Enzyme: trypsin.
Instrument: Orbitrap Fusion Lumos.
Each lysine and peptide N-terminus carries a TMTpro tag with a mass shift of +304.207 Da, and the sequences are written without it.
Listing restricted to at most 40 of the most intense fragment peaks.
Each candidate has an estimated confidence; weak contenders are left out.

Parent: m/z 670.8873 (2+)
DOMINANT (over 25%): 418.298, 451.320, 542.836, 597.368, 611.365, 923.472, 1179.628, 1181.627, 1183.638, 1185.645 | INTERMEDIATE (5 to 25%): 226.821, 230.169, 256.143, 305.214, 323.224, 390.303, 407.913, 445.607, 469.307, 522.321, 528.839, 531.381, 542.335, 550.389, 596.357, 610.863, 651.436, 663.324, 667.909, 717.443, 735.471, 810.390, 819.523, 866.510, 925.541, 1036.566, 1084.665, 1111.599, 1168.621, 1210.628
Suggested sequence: ILFGMAGTAR
Conf.: high, 99%
Modified residues: only the fixed ones
Formula: C54[13C]7H102N14[15N]2O15S
Theoretical neutral mass: 1339.7607 Da
Precursor error: -0.5 ppm
Intensity explained: 17%
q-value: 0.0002
Residues the ladder does not order: A6-R10
Matched peaks: 663.32 [y(7)+] | 810.39 [y(8)+] | 923.47 [y(9)+] | 418.30 [b(1)+] | 531.38 [b(2)+] | 735.47 [b(4)+] | 866.51 [b(5)+] | 390.30 [a(1)+] | 305.21 [tag ion]